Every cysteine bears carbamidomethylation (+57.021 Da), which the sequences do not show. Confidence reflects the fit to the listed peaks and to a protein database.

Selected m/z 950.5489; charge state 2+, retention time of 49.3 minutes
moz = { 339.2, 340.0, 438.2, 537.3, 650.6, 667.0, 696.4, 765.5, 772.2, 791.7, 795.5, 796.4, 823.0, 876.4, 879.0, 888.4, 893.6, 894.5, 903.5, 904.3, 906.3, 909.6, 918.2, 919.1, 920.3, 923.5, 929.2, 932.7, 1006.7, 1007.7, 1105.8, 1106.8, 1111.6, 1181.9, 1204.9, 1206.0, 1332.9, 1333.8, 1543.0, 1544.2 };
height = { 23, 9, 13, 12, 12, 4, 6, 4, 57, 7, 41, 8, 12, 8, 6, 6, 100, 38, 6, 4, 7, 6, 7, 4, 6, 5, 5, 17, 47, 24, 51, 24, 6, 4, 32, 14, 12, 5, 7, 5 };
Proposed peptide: (fo)-DITPLQVVLPNTALHLK
How sure: 0.85
Mods: formylation on the N-terminus | Formula: C87H146N22O25 | Theoretical neutral mass: 1899.0829 Da | Intensity explained: 65% | Cleavages seen: 7 of 16 | Organism: Homo sapiens | Observed mass: 1899.083 Da
Fragment assignments:
893.6 → y8
1006.7 → y9
1105.8 → y10
1204.9 → y11
1332.9 → y12
667.0 → y12++
1543.0 → y14
772.2 → y14++
879.0 → y16++
696.4 → b6
795.5 → b7
438.2 → b4-NH3 or y8-H2O++
876.4 → b8-H2O or y8-NH3
1106.8 → y10 M+1
1206.0 → y11 M+1
1333.8 → y12 M+1
1544.2 → y14 M+1

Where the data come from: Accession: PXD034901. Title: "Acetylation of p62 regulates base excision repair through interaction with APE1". Species of origin: Homo sapiens. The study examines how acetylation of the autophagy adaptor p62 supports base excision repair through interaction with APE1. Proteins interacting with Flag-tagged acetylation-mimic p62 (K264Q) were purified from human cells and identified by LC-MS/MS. Cells expressing Flag-p62-K264Q lysed in NP40 buffer; Flag-M2 bead affinity purification; interacting proteins identified by LC-MS/MS on an LTQ Orbitrap Elite. Digestion of the proteins employed trypsin. The mass spectrometer used was LTQ Orbitrap Elite, with CID as the fragmentation method. Fragments were measured at unit resolution, so match them within 0.5 m/z.